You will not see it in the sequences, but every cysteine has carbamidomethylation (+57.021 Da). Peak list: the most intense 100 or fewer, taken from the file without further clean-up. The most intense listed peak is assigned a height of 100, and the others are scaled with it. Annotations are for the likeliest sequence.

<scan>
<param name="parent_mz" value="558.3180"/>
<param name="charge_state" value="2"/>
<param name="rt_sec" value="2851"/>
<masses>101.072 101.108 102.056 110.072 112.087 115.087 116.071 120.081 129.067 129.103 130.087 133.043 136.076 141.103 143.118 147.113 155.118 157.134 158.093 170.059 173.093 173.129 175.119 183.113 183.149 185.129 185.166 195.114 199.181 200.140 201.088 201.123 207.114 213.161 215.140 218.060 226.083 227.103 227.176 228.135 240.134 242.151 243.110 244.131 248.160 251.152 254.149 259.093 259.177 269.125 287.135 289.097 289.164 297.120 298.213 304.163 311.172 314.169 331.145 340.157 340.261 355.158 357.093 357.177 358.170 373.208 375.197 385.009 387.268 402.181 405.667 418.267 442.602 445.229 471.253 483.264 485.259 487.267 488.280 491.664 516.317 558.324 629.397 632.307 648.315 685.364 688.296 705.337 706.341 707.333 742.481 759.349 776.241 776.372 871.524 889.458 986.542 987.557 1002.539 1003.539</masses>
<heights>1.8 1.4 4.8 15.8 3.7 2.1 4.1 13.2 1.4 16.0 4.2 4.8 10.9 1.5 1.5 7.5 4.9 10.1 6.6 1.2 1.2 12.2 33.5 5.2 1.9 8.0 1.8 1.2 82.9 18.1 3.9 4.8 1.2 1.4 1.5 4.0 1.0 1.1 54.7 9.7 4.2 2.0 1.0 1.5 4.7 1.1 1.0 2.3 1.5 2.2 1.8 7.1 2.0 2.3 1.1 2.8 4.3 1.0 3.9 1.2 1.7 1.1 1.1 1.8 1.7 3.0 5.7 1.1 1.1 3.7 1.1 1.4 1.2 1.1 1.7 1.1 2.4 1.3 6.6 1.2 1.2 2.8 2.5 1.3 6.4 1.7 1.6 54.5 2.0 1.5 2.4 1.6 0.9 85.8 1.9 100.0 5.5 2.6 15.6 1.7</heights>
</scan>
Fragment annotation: 175.119 y1; 304.163 y2; 375.197 y3; 488.280 y4; 648.315 y5; 705.337 y6; 776.372 y7; 889.458 y8; 445.229 y8++; 1002.539 y9; 227.176 b2; 340.261 b3; 158.093 y1-NH3; 287.135 y2-NH3; 358.170 y3-NH3; 471.253 y4-NH3; 759.349 y7-NH3; 199.181 a2; 101.072 int AG-CO; 129.067 int AG; 157.134 int LA-CO; 173.093 int AE-CO; 185.129 int LA; 201.088 int AE; 218.060 int GC; 242.151 int LAG; 289.097 int AGC; 298.213 int LLA; 314.169 int LAE; 331.145 int GCL; 402.181 int LAGC; 102.056 immonium E; 112.087 immonium R-NH3; 133.043 immonium C(cam); 706.341 y6 M+1; 1003.539 y9 M+1
What it could be:
1. ILLAGCLAER	99%
Chemical formula: C48H86N14O14S | Monoisotopic mass: 1114.6169 Da | Matched intensity: 71% | Precursor neutral mass: 1114.621 Da | Residues whose order the peaks leave open: none
Further peaks fit a co-eluting peptide: KDELLELVR (2+), giving 244.131 b2; 516.317 y4; 629.397 y5; 742.481 y6; 871.524 y7

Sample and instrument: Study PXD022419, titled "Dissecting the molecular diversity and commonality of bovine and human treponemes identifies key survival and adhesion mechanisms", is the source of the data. Experimental condition: material: cell pellet. The proteins had been digested by trypsin. The spectra were recorded on Q Exactive.